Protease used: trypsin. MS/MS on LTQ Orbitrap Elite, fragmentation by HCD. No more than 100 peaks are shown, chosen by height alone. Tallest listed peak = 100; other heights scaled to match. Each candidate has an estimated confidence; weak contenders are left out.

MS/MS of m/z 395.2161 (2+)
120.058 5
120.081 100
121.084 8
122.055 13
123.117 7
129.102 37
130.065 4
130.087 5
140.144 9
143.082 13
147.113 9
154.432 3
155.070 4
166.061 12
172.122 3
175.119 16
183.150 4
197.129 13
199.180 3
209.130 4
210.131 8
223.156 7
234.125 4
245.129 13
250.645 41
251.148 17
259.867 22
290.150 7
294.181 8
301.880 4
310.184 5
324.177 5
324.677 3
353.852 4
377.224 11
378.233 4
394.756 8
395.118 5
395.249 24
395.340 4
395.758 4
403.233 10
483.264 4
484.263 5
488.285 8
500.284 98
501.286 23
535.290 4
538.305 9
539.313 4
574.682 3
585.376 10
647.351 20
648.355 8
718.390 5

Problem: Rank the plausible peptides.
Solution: AAFPLDR - near certain, 99%

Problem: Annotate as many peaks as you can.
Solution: 175.119: y1 | 403.233: y3 | 250.645: y4(2+) | 647.351: y5 | 324.177: y5(2+) | 718.390: y6 | 143.082: b2 | 290.150: b3 | 500.284: b5 | 483.264: y4-17 | 245.129: int FP | 120.081: F immonium | 121.084: F immonium isotope | 251.148: y4(2+) isotope | 324.677: y5(2+) isotope | 501.286: b5 isotope | 648.355: y5 isotope

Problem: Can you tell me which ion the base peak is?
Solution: Ion F immonium is the peak at m/z 120.081: the immonium ion of phenylalanine.

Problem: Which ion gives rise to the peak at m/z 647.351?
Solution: The peak at m/z 647.351 is the ion y5, which here means the last 5 residues (FPLDR), charge 1+.